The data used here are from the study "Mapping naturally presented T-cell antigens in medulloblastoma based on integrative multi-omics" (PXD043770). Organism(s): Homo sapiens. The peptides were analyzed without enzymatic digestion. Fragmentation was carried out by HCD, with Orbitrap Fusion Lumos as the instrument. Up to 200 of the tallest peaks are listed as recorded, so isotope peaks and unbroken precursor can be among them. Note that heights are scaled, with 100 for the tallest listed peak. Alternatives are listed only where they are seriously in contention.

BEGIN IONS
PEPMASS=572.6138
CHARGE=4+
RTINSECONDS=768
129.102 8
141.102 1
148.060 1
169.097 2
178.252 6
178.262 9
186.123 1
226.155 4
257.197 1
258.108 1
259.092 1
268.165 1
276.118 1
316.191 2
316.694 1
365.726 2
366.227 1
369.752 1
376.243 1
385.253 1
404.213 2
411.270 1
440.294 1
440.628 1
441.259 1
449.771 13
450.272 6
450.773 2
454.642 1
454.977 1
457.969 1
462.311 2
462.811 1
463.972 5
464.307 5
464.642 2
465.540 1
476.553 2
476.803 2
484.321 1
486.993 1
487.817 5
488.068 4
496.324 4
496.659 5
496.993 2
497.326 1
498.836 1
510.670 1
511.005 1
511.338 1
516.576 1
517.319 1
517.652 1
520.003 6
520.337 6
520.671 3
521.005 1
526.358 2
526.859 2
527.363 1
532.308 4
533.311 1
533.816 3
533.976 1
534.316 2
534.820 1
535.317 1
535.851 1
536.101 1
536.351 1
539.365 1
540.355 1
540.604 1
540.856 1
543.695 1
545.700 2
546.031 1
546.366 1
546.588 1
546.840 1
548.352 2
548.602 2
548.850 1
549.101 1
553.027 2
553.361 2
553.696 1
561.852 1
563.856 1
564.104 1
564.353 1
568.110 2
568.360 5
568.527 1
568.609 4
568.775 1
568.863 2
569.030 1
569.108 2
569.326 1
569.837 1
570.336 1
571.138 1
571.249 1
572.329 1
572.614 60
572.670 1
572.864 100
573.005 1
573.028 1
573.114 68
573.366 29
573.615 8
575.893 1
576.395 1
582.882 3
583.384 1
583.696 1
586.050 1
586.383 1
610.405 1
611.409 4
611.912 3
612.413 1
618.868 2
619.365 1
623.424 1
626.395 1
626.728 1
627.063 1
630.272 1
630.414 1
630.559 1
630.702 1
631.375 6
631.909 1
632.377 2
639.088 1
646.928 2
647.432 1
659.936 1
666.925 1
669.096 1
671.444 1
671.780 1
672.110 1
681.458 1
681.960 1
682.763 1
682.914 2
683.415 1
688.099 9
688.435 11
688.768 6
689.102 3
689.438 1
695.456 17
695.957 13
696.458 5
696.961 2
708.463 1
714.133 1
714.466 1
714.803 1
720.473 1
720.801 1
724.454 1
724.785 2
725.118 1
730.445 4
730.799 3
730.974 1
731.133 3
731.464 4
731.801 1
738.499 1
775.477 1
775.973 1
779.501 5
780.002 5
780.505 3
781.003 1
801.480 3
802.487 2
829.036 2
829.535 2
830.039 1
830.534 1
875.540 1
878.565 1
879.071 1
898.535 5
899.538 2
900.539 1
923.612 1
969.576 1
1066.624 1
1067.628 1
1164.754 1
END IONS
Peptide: PKGKKAKGKKVAPAPAVVKKQE
Probability: 99%
Next best: none in contention
Modifications: none; Chemical formula: C104H187N31O26; Theoretical neutral mass: 2286.4264 Da; Precursor error: -0.1 ppm; Matched intensity: 84%; Protein match: Large ribosomal subunit protein eL8 (RPL7A, P62424); Protein positions: 2-23; Residues whose order the peaks leave open: G8-K9
Peak assignments: 141.10 -> int. AP-CO | 148.06 -> y1 | 169.10 -> int. AP | 186.12 -> int. KG | 226.16 -> b2 | 257.20 -> int. KK | 258.11 -> y2-H2O | 259.09 -> y2-NH3 | 268.17 -> int. VAP | 276.12 -> y2 | 316.19 -> y5 2+ | 316.69 -> y5 2+ isotope | 365.73 -> y6 2+ | 366.23 -> y6 2+ isotope | 369.75 -> b7 2+ | 385.25 -> int. KKQ | 404.21 -> y3 | 411.27 -> b4 | 440.29 -> b13 3+ | 440.63 -> b13 3+ isotope | 441.26 -> y8-NH3 2+ | 449.77 -> y8 2+ | 450.27 -> y8 2+ isotope | 450.77 -> y8 2+ 2nd isotope | 462.31 -> b9 2+ | 462.81 -> b9 2+ isotope | 463.97 -> b14 3+ | 464.31 -> b14 3+ isotope | 464.64 -> b14 3+ 2nd isotope | 484.32 -> int. VKKQ | 496.32 -> b15 3+ | 496.66 -> b15 3+ isotope | 496.99 -> b15 3+ 2nd isotope | 497.33 -> b15 3+ 3rd isotope | 517.32 -> y15 3+ | 517.65 -> y15 3+ isotope | 520.00 -> b16 3+ | 520.34 -> b16 3+ isotope | 520.67 -> b16 3+ 2nd isotope | 521.01 -> b16 3+ 3rd isotope | 526.36 -> b10 2+ | 526.86 -> b10 2+ isotope | 527.36 -> b10 2+ 2nd isotope | 532.31 -> y4 | 533.31 -> y4 isotope | 533.82 -> y10 2+ | 534.32 -> y10 2+ isotope | 534.82 -> y10 2+ 2nd isotope | 539.37 -> b5 | 548.35 -> y21 4+ | 548.60 -> y21 4+ isotope | 548.85 -> y21 4+ 2nd isotope | 549.10 -> y21 4+ 3rd isotope | 553.03 -> b17 3+ | 553.36 -> b17 3+ isotope | 553.70 -> b17 3+ 2nd isotope | 568.11 -> parent-H2O 4+ | 568.36 -> parent-NH3 4+ | 568.61 -> parent-NH3 4+ isotope | 568.86 -> parent-NH3 4+ 2nd isotope | 569.11 -> parent-NH3 4+ 3rd isotope | 572.61 -> parent 4+ | 572.86 -> parent 4+ isotope | 573.11 -> parent 4+ 2nd isotope | 573.37 -> parent 4+ 3rd isotope | 575.89 -> b11 2+ | 576.40 -> b11 2+ isotope | 583.70 -> y17 3+ | 586.05 -> b18 3+ | 586.38 -> b18 3+ isotope | 610.41 -> b6 | 611.41 -> b12 2+ | 611.91 -> b12 2+ isotope | 612.41 -> b12 2+ 2nd isotope | 618.87 -> y12 2+ | 619.37 -> y12 2+ isotope | 623.42 -> int. PAVVKK | 626.40 -> y18 3+ | 626.73 -> y18 3+ isotope | 627.06 -> y18 3+ 2nd isotope | 631.38 -> y5 | 632.38 -> y5 isotope | 659.94 -> b13 2+ | 669.10 -> y19 3+ | 671.44 -> b20 3+ | 671.78 -> b20 3+ isotope | 672.11 -> b20 3+ 2nd isotope | 682.91 -> y13 2+ | 683.42 -> y13 2+ isotope | 688.10 -> y20 3+ | 688.44 -> y20 3+ isotope | 688.77 -> y20 3+ 2nd isotope | 689.10 -> y20 3+ 3rd isotope | 695.46 -> b14 2+ | 695.96 -> b14 2+ isotope | 696.46 -> b14 2+ 2nd isotope | 696.96 -> b14 2+ 3rd isotope | 714.13 -> b21 3+ | 714.47 -> b21 3+ isotope | 714.80 -> b21 3+ 2nd isotope | 730.45 -> y6 | 730.80 -> y21 3+ | 731.13 -> y21 3+ isotope | 731.46 -> y21 3+ 2nd isotope | 731.80 -> y21 3+ 3rd isotope | 738.50 -> b7 | 775.48 -> y15 2+ | 775.97 -> y15 2+ isotope | 779.50 -> b16 2+ | 780.00 -> b16 2+ isotope | 780.51 -> b16 2+ 2nd isotope | 781.00 -> b16 2+ 3rd isotope | 801.48 -> y7 | 802.49 -> y7 isotope | 829.04 -> b17 2+ | 829.54 -> b17 2+ isotope | 830.04 -> b17 2+ 2nd isotope | 830.53 -> b17 2+ 3rd isotope | 878.57 -> b18 2+ | 879.07 -> b18 2+ isotope | 898.54 -> y8 | 899.54 -> y8 isotope | 900.54 -> y8 2nd isotope | 923.61 -> b9 | 969.58 -> y9 | 1066.62 -> y10 | 1067.63 -> y10 isotope